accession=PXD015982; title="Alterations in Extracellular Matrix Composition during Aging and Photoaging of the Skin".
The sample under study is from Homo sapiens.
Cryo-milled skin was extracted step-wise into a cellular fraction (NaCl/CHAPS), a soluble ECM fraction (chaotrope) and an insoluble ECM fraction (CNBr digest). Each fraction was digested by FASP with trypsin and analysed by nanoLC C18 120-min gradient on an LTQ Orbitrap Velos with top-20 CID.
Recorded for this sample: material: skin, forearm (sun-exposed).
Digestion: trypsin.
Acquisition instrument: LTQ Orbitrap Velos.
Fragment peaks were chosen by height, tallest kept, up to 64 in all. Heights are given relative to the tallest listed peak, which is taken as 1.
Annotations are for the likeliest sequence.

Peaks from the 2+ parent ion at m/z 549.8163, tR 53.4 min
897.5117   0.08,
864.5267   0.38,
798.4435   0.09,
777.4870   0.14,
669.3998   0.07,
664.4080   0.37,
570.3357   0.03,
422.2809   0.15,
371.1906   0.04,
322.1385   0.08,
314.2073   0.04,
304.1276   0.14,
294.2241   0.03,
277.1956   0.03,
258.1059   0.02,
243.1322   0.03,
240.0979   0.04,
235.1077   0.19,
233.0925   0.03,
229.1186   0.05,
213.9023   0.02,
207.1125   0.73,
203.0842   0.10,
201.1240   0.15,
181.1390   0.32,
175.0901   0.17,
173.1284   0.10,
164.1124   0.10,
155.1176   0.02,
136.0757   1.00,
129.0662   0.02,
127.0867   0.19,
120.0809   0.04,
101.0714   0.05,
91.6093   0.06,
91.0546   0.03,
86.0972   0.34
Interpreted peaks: 207.1125 = a_2, 864.5267 = y_7, 86.0972 = imm L/I, 181.1390 = y_1, 235.1077 = b_2, 777.4870 = y_6, 304.1276 = b_3-H2O, 164.1124 = y_1-NH3, 322.1385 = b_3, 101.0714 = imm Q, 371.1906 = internal QEL, 240.0979 = internal QE-H2O, 120.0809 = imm F, 243.1322 = internal EL, 294.2241 = y_2, 277.1956 = y_2-NH3, 258.1059 = internal QE
ID: FSSQELILR[Label:13C(6)] (confidence 98%)
Monoisotopic mass: 1097.6176 Da
Precursor mass error: +0.4 ppm
Bonds covered: 4 of 8
Protein's organism: Homo sapiens
Observed mass: 1097.618 Da
Order taken from the database: F1-S2, Q4-I7